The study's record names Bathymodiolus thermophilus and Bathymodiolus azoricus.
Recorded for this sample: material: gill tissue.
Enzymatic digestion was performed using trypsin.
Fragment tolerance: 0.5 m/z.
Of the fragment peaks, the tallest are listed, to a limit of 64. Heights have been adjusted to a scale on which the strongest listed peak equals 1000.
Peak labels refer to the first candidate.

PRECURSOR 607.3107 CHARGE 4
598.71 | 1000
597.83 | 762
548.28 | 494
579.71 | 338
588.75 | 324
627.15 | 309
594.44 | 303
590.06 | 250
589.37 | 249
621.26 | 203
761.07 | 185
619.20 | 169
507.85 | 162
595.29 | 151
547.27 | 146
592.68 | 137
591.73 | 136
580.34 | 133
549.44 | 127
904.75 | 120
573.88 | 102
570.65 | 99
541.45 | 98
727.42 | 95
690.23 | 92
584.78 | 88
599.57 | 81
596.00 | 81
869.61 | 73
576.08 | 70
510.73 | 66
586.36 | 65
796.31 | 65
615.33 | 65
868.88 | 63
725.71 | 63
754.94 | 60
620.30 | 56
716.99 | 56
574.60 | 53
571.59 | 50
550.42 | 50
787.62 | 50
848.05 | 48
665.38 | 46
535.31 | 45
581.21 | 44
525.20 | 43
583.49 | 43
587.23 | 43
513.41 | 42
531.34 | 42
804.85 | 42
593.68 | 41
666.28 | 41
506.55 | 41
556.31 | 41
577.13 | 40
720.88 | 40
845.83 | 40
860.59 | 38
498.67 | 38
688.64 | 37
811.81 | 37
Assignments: b15+++ (541.45), y5 (548.28), y5 isotope (549.44), b16+++ (579.71), y6 (619.20), y6 isotope (620.30), b18+++ (627.15), b6 (665.38), y7 (690.23), b17++ (904.75)
Match: QTIAHNDDKVTIIATDAAGNETK (90%)
Molecular formula: C101H168N30O39
Theoretical neutral mass: 2425.2085 Da
Precursor mass error: +2.1 ppm
Measured neutral mass: 2425.214 Da
Order not fixed by the main ion series: Q1-N6, D7-T15, G19-K23